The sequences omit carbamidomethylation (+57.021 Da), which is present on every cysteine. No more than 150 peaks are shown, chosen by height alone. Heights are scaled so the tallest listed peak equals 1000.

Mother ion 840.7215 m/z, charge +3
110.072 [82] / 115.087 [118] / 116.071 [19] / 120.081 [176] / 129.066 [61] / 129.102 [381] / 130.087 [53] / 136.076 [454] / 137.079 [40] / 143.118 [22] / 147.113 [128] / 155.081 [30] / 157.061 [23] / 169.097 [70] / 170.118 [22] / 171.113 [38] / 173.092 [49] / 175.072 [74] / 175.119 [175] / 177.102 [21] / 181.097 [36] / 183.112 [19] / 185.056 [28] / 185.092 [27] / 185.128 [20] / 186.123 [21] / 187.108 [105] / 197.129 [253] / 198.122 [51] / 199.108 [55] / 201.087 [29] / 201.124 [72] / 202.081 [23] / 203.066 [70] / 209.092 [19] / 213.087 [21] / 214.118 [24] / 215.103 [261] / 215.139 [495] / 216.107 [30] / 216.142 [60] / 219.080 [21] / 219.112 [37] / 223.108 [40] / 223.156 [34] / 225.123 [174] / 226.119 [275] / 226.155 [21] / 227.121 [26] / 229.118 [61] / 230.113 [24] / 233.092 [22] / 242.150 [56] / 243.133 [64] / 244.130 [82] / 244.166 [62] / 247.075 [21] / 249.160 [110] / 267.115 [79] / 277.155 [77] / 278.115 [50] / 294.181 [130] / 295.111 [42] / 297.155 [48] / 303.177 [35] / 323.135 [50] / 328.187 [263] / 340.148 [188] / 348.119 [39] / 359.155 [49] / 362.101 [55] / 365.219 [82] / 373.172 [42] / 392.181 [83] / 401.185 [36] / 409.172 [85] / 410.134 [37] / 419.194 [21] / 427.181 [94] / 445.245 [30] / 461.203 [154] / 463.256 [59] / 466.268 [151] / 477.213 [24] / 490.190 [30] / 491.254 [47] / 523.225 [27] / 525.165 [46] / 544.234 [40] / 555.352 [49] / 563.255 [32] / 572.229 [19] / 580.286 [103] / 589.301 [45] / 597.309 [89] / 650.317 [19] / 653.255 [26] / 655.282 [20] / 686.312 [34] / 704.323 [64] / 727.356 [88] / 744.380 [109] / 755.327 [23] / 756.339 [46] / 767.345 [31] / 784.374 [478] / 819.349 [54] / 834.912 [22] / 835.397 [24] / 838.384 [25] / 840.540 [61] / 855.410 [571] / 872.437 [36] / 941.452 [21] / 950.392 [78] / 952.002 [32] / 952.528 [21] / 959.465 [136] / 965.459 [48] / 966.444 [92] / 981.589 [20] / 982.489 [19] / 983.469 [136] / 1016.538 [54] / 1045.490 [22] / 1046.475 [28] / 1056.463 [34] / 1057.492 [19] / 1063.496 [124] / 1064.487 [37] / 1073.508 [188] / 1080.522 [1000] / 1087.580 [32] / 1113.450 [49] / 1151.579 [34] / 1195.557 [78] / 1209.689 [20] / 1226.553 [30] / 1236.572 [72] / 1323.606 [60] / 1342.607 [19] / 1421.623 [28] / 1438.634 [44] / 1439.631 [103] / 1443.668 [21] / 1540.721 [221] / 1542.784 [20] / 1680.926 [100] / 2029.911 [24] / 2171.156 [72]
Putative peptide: VDLYMDDKPTFDPQAGFNYQR
Posterior probability: 99%
Mods: none; Elemental formula: C113H162N28O36S; Theoretical neutral mass: 2519.1427 Da; Share of listed intensity explained: 52%; Cleavages seen: 16 of 20; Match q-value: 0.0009; Source protein: NADH dehydrogenase [ubiquinone] 1 beta subcomplex subunit 7 (LOC126911932, A0A2H1VC38); Position in protein: 13-33; Species: Spodoptera frugiperda; Measured neutral mass: 2519.143 Da
Assignments: 120.08 [F immonium], 129.07 [internal AG], 136.08 [Y immonium], 137.08 [Y immonium 13C], 171.11 [internal PT-CO], 175.12 [y1+], 181.10 [internal PT-H2O], 185.09 [internal DP-CO], 187.11 [a2+], 198.12 [internal PQ-CO], 199.11 [internal PT], 201.12 [internal DL-CO], 213.09 [internal DP], 215.10 [b2+], 216.11 [b2+ 13C], 219.08 [internal MD-CO], 226.12 [internal PQ], 226.16 [internal KP], 227.12 [internal PQ 13C], 229.12 [internal DL], 244.13 [internal DK], 247.08 [internal MD], 249.16 [internal LY-CO], 267.12 [internal YM-CO], 277.16 [internal LY], 278.12 [internal NY], 295.11 [internal YM], 297.16 [internal PQA], 303.18 [y2+], 328.19 [b3+], 359.16 [internal DDK], 362.10 [internal MDD], 392.18 [internal DLY], 461.20 [internal PTFD], 463.26 [a4+], 491.25 [b4+], 523.23 [internal DLYM], 525.17 [internal YMDD], 563.26 [y4-NH3+], 580.29 [y4+], 686.31 [internal PTFDPQ], 727.36 [y5+], 767.35 [y6-NH3+], 784.37 [y6+], 834.91 [y14++], 838.38 [y7-NH3+], 855.41 [y7+], 966.44 [y8-NH3+], 983.47 [y8+], 1063.50 [y9-NH3+], 1080.52 [y9+], 1195.56 [y10+], 1342.61 [y11+], 1443.67 [y12+], 1540.72 [y13+], 2029.91 [y17+]

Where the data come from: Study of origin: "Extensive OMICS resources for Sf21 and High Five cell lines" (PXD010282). Species listed for the study: Spodoptera frugiperda and Trichoplusia ni. Sample conditions: strain: Sf21; material: cells; extract: tryptic peptides, high pH reversed-phase prefractionated; method: MaxQuant Andromeda peak list, HCD FTMS. The peptides result from digestion with trypsin. Note that fragments of known charge are reported as if singly charged.